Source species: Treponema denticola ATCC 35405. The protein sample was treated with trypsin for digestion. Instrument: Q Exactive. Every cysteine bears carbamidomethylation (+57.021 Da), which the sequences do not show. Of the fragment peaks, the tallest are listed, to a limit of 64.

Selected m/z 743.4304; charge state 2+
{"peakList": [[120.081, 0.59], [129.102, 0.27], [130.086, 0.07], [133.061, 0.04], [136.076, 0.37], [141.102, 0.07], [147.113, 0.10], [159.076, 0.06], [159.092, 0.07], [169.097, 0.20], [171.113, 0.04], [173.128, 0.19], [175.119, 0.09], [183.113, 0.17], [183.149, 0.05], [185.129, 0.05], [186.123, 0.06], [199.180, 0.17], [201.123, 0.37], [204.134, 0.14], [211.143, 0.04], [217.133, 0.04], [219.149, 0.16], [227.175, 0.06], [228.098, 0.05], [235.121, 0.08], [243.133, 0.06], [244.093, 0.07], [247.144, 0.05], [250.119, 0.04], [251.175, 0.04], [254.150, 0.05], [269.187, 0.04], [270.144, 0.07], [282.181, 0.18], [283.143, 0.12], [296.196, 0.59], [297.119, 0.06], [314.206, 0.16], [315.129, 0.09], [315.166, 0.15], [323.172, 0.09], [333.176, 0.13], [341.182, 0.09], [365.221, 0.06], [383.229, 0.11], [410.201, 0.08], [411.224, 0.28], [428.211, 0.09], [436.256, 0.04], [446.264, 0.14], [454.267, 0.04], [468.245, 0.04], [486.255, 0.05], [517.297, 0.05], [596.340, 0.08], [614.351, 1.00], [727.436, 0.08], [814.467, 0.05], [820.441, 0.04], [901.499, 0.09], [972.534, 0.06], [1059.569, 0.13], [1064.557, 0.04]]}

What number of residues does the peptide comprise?
The peptide has 15 residues.

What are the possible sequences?
1. ISLISASSIPALEGK | 99%

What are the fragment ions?
y1 (147.113); y2 (204.134); y3 (333.176); y4 (446.264); y5 (517.297); y6 (614.351); y7 (727.436); y8 (814.467); y9 (901.499); y10 (972.534); y11 (1059.569); b2 (201.123); b3 (314.206); y1-H2O (129.102); y1-NH3 (130.086); y2-H2O (186.123); y3-H2O (315.166); y6-H2O (596.340); b2-H2O (183.113); b3-H2O (296.196); a2 (173.128); internal PA-CO (141.102); internal SA (159.076); internal PA (169.097); internal IP-CO (183.149); internal AL (185.129); internal LI-CO (199.180); internal IP (211.143); internal LI (227.175); internal LE (243.133); internal IPA (282.181); internal PALE (411.224); internal PALEG (468.245)